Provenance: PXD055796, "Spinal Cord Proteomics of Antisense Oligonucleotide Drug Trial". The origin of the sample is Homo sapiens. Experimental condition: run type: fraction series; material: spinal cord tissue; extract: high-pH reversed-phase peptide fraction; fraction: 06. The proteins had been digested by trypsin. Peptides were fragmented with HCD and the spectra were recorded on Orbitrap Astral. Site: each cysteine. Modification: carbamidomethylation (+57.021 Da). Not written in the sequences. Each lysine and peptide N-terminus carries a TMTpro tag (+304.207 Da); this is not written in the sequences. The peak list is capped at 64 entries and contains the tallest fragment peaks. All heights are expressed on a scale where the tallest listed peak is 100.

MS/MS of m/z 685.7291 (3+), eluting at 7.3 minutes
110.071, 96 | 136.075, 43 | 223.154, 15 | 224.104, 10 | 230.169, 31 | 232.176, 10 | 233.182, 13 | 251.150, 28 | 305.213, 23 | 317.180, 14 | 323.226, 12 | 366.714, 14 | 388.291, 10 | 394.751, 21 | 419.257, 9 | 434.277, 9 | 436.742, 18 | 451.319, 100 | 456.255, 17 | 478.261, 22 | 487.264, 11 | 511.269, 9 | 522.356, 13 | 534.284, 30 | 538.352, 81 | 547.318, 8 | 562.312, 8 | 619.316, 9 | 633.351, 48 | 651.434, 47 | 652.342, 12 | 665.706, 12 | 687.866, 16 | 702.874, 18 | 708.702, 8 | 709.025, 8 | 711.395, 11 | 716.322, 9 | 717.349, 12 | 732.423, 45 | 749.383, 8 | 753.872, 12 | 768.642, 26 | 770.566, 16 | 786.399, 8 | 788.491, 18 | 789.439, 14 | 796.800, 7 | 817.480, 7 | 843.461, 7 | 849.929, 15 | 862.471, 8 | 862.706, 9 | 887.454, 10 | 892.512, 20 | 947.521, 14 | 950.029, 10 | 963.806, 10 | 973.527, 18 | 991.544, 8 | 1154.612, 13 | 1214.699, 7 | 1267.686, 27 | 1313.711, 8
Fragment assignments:
| m/z | ion |
|---|---|
| 110.07 | imm. H |
| 136.08 | imm. Y |
| 223.15 | int. LH-CO |
| 251.15 | int. LH |
| 305.21 | intact tag |
| 394.75 | y4^2+ |
| 419.26 | b1 |
| 451.32 | y1 |
| 534.28 | b2 |
| 538.35 | y2 |
| 633.35 | b3 |
| 651.43 | y3 |
| 702.87 | b10^2+ |
| 732.42 | b4 |
| 788.49 | y4 |
| 789.44 | b5 |
| 973.53 | b7-H2O |
| 991.54 | b7 |
| 1154.61 | b8 |
| 1267.69 | b9 |
Possible sequences: {"NDVVGTTYLHLSK": "confident"}
Precursor error: -0.1 ppm
Share of listed intensity explained: 57%
Cleavages seen: 11 of 12
From protein: Myoferlin (MYOF, Q9NZM1)
Protein positions: 451-463
Species: Homo sapiens
Precursor neutral mass: 2054.165 Da